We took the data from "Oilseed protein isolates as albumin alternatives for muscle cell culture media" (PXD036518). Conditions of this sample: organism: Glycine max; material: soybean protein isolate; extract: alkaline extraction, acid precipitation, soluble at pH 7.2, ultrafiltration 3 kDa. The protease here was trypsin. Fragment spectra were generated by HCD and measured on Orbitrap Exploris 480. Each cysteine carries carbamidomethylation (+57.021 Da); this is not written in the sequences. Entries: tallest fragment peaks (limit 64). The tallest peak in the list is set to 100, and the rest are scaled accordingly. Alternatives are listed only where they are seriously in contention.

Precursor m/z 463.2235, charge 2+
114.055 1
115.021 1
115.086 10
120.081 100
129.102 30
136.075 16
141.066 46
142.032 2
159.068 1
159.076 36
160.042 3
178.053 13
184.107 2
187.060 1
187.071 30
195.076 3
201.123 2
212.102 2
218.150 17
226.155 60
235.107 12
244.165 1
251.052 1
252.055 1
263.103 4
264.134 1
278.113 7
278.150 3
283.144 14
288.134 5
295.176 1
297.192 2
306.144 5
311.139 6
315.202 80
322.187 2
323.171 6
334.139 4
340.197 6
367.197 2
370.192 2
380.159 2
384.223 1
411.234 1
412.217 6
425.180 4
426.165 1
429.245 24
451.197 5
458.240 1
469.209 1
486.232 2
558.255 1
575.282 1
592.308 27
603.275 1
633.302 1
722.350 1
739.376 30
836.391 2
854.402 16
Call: ADFYNPKA
Match probability: 99%
Mods: none | Formula: C43H60N10O13 | Monoisotopic mass: 924.4341 Da | Mass error: -1.8 ppm | Explained intensity: 77% | Bonds covered: 7 of 7 | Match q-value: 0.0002 | Peptide ends: one end was not made by the enzyme
Peak labels: 120.08 (imm F), 136.08 (imm Y), 159.08 (a2), 184.11 (int(NP-CO)), 187.07 (b2), 201.12 (y2-NH3), 212.10 (int(NP)), 218.15 (y2), 226.16 (int(PK)), 235.11 (int(DF-CO)), 263.10 (int(DF)), 278.11 (int(YN)), 283.14 (int(FY-CO)), 297.19 (y3-H2O), 306.14 (a3), 311.14 (int(FY)), 315.20 (y3), 334.14 (b3), 340.20 (int(NPK)), 370.19 (y6 2+), 411.23 (y4-H2O), 412.22 (y4-NH3), 425.18 (int(FYN)), 426.17 (int(DFY)), 429.25 (y4), 575.28 (y5-NH3), 592.31 (y5), 722.35 (y6-NH3), 739.38 (y6), 836.39 (b7), 854.40 (y7)